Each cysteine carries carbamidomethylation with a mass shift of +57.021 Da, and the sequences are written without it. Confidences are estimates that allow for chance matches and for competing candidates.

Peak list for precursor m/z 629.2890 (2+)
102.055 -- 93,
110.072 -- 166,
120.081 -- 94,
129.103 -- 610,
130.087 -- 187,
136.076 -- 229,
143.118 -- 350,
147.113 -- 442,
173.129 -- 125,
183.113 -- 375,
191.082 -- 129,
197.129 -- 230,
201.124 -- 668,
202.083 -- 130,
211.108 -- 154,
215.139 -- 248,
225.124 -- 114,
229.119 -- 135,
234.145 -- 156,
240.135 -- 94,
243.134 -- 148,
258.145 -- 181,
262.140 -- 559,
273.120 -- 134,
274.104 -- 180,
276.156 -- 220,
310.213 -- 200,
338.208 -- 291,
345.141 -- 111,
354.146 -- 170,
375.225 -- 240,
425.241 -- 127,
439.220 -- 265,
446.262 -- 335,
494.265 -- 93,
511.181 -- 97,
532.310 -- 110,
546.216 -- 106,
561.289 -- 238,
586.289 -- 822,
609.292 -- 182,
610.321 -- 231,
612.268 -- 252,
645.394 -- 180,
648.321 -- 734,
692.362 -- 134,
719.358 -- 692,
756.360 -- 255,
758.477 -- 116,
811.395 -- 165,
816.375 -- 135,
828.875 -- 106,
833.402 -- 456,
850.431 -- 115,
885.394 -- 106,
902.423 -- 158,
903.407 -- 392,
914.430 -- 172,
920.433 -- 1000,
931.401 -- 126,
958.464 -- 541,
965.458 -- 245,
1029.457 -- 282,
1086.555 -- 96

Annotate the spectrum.
147.113: y1 | 234.145: y2 | 494.265: y4 | 609.292: y5 | 756.360: y6 | 914.430: y8 | 1029.457: y9 | 229.119: b2 | 129.103: y1-H2O | 130.087: y1-NH3 | 692.362: y6-CH4SO | 850.431: y8-CH4SO | 965.458: y9-CH4SO | 211.108: b2-H2O | 102.055: a1 | 201.124: a2 | 120.081: imm(F)

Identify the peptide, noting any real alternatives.
1. EVDGTFDM[Oxidation]ISK (near certain)

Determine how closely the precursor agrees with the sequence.
The theoretical m/z is 629.2870, which gives an error of +3.2 ppm.

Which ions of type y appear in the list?
y1, y2, y4, y5, y6, y8 and y9.

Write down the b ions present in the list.
b2.